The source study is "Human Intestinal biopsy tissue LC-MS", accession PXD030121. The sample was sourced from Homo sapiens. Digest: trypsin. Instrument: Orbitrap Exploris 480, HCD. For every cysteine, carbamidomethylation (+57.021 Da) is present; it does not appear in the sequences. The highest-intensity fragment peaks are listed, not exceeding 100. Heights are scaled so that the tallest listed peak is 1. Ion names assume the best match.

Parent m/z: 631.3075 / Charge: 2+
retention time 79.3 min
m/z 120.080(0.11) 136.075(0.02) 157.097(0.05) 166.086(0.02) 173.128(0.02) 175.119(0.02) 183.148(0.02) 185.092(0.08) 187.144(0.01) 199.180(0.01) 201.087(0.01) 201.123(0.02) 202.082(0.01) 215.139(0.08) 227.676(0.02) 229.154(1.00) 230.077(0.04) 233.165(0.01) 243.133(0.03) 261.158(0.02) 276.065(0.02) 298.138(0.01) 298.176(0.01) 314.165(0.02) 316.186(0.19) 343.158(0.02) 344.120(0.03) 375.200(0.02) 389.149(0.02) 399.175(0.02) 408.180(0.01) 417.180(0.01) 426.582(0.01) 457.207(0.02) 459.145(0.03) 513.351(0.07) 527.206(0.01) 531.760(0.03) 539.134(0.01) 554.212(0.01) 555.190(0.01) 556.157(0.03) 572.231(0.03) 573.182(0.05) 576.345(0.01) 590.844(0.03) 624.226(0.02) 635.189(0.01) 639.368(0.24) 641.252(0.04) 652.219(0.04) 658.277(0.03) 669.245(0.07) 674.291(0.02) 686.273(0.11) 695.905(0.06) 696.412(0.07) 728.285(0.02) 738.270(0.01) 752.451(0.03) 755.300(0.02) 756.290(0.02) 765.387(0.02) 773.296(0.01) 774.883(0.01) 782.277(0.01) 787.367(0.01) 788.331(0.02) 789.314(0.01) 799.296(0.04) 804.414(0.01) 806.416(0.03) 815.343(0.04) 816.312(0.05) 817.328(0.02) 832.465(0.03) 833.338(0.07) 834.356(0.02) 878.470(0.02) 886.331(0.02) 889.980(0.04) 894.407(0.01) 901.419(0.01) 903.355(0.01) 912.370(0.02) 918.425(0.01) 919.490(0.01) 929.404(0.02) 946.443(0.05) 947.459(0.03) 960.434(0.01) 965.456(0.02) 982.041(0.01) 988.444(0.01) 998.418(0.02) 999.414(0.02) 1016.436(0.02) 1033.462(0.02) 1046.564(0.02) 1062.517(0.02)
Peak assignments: 229.154 (y2 +PL), 316.186 (y3 +S), 576.345 (y5 +FL), 230.077 (b2 +ND), 344.120 (b3 +N), 459.145 (b4 +D), 573.182 (b5 +N), 686.273 (b6 +I), 833.338 (b7 +F), 946.443 (b8 +L), 1033.462 (b9 +S), 298.176 (y3-H2O), 555.190 (b5-H2O), 556.157 (b5-NH3), 669.245 (b6-NH3), 815.343 (b7-H2O), 816.312 (b7-NH3), 929.404 (b8-NH3), 1016.436 (b9-NH3), 202.082 (a2), 658.277 (a6), 918.425 (a8), 157.097 (int. SP-CO), 173.128 (int. LS-CO), 185.092 (int. SP), 201.123 (int. LS), 233.165 (int. IF-CO), 261.158 (int. IF), 343.158 (int. DNI), 375.200 (int. NIF), 120.080 (imm(F))
Proposed sequence: NDNDNIFLSPL
Match probability: 0.99
Competing matches: none close
Theoretical neutral mass: 1260.5986 Da; Protein match: Antithrombin-III (SERPINC1, P01008); Protein positions: 103-113; Species: Homo sapiens; Observed mass: 1260.600 Da